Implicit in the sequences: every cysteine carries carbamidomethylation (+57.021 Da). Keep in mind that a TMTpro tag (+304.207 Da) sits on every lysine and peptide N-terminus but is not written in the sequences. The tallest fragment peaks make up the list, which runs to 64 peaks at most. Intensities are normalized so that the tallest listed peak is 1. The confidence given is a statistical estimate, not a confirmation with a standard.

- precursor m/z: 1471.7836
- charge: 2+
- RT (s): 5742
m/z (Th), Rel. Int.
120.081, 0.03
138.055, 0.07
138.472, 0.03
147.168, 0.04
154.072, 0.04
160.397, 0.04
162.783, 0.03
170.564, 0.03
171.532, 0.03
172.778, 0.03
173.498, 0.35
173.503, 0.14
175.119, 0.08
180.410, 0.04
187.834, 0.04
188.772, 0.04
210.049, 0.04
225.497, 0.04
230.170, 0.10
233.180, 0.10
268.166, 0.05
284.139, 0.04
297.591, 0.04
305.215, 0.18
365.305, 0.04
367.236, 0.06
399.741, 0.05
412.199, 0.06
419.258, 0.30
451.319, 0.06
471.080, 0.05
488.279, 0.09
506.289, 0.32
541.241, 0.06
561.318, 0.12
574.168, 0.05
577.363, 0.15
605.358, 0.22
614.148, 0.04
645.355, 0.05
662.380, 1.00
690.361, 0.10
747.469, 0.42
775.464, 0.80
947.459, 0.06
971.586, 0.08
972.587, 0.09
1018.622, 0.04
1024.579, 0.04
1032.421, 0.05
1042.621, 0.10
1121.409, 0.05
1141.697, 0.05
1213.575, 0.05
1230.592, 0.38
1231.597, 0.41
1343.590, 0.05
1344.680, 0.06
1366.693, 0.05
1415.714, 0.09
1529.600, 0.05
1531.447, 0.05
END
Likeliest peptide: NSVGLPVAVQCVALPWQEELCLR
Chance of being right: 0.99
Modified residues: only the fixed ones
Molecular formula: C124[13C]7H213N33[15N]2O37S2
Calculated mass: 2941.5479 Da
Precursor mass error: +1.6 ppm
Matched intensity: 71%
Cleavages seen: 13 of 22
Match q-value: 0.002
Protein match: Fatty-acid amide hydrolase 1 (Faah, P97612)
Position in protein: 541-563
Organism: Rattus norvegicus
Precursor neutral mass: 2941.553 Da
Order not shown by the fragments: P6-V7, Q10-L14, P15-W16, Q17-E18, L20-L22
Peak labels:
ion	m/z
y1 +R	175.119
y4 +LCL	561.318
y5 +E	690.361
y7 +QE	947.459
y9 +PW	1230.592
b1 +N	419.258
b2 +S	506.289
b3 +V	605.358
b4 +G	662.380
b5 +L	775.464
b7 +PV	971.586
b8 +A	1042.621
b9 +V	1141.697
y9-NH3	1213.575
b2-H2O	488.279
b4-NH3	645.355
a3	577.363
a5	747.469
internal-GLP	268.166
internal-PW	284.139
internal-VGLP	367.236
internal-PWQ	412.199
internal-PWQE	541.241
tag ion	305.215
b7 M+1	972.587
y9 M+1	1231.597

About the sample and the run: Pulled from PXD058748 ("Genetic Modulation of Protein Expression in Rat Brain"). Organism: Rattus norvegicus. Sample conditions: material: whole brain. The proteins were cleaved with trypsin. Which instrument and fragmentation? Orbitrap Fusion and HCD.